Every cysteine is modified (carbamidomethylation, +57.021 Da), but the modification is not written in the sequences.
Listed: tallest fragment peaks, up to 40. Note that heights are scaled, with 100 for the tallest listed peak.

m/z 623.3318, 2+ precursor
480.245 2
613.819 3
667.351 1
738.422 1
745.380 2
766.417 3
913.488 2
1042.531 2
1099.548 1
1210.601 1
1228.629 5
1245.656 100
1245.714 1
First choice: NGERPLVFEGK - 90%
Formula: C55H88N16O17
Mass error: -1.8 ppm
Intensity explained: 90%
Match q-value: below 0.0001
Species: Akkermansia muciniphila
Order taken from the database: N1-L6
Fragment assignments: y4 480.245; b6 667.351; a7 738.422; b7 766.417; b8 913.488; b9 1042.531; b10 1099.548; precursor 1245.656

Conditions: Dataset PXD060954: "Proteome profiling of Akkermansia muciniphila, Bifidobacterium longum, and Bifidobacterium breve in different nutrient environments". The specimen is from Akkermansia muciniphila ATCC BAA-835. The sample: strain: ATCC BAA-835; treatment: monoculture; medium: BHI base medium; material: cell pellet; time: 24 h. enzyme=trypsin. Which instrument? timsTOF Pro.